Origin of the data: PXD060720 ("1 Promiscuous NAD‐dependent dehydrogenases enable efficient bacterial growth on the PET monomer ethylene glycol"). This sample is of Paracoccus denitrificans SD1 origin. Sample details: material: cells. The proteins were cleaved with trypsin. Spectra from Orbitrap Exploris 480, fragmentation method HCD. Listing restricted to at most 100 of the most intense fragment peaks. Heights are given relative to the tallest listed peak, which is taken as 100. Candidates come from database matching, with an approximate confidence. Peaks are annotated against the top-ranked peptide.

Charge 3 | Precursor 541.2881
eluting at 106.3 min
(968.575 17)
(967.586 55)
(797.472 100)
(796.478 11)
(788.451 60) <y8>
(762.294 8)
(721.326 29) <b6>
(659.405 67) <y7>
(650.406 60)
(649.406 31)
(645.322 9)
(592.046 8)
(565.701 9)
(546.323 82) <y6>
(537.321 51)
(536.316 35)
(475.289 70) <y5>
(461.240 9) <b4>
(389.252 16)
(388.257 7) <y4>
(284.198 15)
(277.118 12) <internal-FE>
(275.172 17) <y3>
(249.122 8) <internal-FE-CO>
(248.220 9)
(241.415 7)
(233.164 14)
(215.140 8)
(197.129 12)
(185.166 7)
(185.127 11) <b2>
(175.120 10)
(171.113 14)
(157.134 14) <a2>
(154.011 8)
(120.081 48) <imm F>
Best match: IAFEEMLELASLGAK
Confidence in the match: secure, 99%
Protein's organism: Paracoccus denitrificans | Neutral mass: 1620.842 Da | Order taken from the database: I1-A2, F3-E4, E5-M6, G13-K15
Probably co-isolated: LGLFLFTLR (2+, m/z 540.33): b2 171.113, y1 175.120, b3 284.198, y3 389.252, y4 536.316, y5 649.406